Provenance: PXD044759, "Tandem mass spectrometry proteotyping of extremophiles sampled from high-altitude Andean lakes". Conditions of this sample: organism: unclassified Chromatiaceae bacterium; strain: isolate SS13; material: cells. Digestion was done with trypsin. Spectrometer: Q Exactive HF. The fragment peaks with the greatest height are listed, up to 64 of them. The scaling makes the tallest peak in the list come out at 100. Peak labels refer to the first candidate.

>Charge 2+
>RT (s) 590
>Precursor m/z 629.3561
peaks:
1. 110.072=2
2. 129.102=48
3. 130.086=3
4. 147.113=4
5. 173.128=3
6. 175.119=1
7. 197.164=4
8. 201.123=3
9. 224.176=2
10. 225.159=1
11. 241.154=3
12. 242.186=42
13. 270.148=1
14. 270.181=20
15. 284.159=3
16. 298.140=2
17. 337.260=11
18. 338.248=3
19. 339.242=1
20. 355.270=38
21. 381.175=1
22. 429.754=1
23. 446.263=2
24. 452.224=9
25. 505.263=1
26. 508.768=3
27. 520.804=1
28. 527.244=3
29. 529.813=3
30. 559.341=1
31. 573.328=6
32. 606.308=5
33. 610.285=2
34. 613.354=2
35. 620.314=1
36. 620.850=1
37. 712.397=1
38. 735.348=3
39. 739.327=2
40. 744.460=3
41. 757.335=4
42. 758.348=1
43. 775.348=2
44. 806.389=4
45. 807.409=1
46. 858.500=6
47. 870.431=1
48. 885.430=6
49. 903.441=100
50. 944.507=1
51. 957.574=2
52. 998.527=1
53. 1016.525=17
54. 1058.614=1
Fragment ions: y1 = 147.11, y4 = 505.26, y5 = 606.31, y6 = 735.35, y7 = 806.39, y8 = 903.44, y8++ = 452.22, y9 = 1016.53, y9++ = 508.77, b2 = 242.19, b3 = 355.27, y1-H2O = 129.10, y1-NH3 = 130.09, y8-H2O = 885.43, b2-H2O = 224.18, b2-NH3 = 225.16, b3-H2O = 337.26, internal-PAE = 298.14, internal-PAETQ = 527.24
Candidates, best first:
1. LKIPAETQTEK (99%)
Mods: none; Molecular formula: C55H96N14O19; Mass error: +0.0 ppm; Share of listed intensity explained: 77%; Backbone bonds with an ion: 7 of 10; Order taken from the database: L1-K2, Q8-E10